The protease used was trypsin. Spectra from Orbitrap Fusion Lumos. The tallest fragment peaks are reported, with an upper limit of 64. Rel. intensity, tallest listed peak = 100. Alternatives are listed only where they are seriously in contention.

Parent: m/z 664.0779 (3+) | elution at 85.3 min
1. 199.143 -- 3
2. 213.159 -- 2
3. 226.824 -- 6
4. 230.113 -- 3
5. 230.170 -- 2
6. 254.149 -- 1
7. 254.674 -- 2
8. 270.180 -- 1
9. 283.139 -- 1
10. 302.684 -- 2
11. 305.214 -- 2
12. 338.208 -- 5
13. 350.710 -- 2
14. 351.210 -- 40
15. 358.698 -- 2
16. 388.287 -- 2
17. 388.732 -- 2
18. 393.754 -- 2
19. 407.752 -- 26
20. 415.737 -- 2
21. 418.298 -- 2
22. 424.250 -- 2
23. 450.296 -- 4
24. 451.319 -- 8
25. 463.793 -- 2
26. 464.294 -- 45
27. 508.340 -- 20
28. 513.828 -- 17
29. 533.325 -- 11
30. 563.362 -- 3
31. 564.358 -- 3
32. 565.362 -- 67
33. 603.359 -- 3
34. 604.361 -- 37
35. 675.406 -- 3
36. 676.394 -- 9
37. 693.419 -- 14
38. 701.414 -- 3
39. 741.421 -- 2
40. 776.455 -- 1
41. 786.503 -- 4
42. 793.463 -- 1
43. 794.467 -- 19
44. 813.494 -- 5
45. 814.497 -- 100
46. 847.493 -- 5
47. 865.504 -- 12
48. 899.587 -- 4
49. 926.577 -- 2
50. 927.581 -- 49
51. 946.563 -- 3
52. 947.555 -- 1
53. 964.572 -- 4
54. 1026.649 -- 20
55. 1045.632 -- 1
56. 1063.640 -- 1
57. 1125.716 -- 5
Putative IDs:
#1 [TMTpro]-LDAPLIVVATQGGK[TMTpro] (prob. 99%)
Precursor neutral mass: 1989.212 Da
Order taken from the database: none
Explained peaks: 451.319 y1; 508.340 y2; 254.674 y2++; 565.362 y3; 693.419 y4; 794.467 y5; 865.504 y6; 964.572 y7; 1063.640 y8; 418.298 b1; 533.325 b2; 604.361 b3; 701.414 b4; 814.497 b5; 927.581 b6; 1026.649 b7; 1125.716 b8; 675.406 y4-H2O; 676.394 y4-NH3; 776.455 y5-H2O; 388.732 y5-H2O++; 847.493 y6-H2O; 424.250 y6-H2O++; 946.563 y7-H2O; 1045.632 y8-H2O; 786.503 a5; 899.587 a6; 199.143 internal-VV; 213.159 internal-IV; 230.113 internal-TQ; 270.180 internal-VVA; 305.214 whole tag